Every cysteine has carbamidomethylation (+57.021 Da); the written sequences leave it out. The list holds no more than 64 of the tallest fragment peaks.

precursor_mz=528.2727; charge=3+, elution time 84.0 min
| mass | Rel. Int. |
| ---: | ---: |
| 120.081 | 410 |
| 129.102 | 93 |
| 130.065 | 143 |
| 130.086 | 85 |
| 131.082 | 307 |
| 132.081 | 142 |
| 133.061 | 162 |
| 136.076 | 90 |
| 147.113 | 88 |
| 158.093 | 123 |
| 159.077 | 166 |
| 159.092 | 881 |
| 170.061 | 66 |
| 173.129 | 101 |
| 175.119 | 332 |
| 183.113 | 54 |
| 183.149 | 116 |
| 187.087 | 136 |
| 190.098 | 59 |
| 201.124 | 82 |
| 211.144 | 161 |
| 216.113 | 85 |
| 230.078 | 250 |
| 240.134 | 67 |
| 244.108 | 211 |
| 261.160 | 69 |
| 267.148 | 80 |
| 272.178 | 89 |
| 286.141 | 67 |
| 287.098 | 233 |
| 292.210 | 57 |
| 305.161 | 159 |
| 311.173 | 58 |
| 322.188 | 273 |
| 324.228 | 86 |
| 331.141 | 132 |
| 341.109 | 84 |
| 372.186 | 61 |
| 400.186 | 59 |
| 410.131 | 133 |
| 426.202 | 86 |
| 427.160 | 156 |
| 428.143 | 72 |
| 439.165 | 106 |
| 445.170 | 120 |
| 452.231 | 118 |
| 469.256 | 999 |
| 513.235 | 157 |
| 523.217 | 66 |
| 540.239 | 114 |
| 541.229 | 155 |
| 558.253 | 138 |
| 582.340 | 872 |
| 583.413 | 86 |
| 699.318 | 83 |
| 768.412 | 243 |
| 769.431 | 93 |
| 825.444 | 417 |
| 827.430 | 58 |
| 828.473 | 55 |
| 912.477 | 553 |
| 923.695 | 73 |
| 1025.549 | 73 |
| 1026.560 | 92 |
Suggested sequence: SANDGLISGWLFFR (0.99)
Elemental formula: C74H107N19O20 | Calculated monoisotopic mass: 1581.7940 Da | Error: +1.4 ppm | Bonds covered: 10 of 13 | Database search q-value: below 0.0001 | Measured neutral mass: 1581.796 Da | Stretches of unproven order: S1-A2, N3-G5
Peaks accounted for: imm F 120.08, a2 131.08, y1-NH3 158.09, b2 159.08, imm W 159.09, IS-CO internal 173.13, y1 175.12, IS-H2O internal 183.11, IS internal 201.12, GW-CO internal 216.11, ND internal 230.08, GW internal 244.11, LF internal 261.16, DGL internal 286.14, NDG internal 287.10, y2-NH3 305.16, y2 322.19, SGW internal 331.14, NDGL internal 400.19, b5-H2O 427.16, b5-NH3 428.14, b5 445.17, y3-NH3 452.23, y3 469.26, b6-H2O 540.24, b6-NH3 541.23, b6 558.25, y4 582.34, y5 768.41, y6 825.44, y7 912.48, y8 1025.55, y8 M+1 1026.56

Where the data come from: For digestion, trypsin was used. The fragments were produced by HCD.